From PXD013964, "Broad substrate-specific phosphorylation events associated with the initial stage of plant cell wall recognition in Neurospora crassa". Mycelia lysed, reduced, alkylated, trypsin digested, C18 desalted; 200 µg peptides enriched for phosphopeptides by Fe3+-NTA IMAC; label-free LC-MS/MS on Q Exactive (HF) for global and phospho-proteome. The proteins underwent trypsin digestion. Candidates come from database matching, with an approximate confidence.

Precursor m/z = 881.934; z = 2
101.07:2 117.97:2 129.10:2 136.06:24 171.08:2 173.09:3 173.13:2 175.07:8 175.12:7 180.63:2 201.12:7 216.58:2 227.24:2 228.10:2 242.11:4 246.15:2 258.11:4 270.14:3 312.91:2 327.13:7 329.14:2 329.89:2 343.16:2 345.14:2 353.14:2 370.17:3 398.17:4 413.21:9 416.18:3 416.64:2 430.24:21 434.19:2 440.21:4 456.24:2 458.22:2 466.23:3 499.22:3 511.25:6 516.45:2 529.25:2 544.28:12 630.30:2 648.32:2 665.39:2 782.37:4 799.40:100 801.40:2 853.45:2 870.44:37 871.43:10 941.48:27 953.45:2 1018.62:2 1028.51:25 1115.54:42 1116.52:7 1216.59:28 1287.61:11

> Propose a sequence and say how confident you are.
LSSSTATSSAAPSANPSAR [0.99]

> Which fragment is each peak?
175.12 = y1, 246.15 = y2, 430.24 = y4, 544.28 = y5, 799.40 = y8, 870.44 = y9, 941.48 = y10, 1028.51 = y11, 1115.54 = y12, 1216.59 = y13, 201.12 = b2, 648.32 = b7, 413.21 = y4-NH3, 782.37 = y8-NH3, 270.14 = b3-H2O, 458.22 = b5-H2O, 173.13 = a2, 173.09 = internal-TA, 175.07 = internal-SS, 370.17 = internal-PSAN

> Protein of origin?
Phosphopantothenate-cysteine ligase (NCU09090, V5IRB7), residues 221 to 239.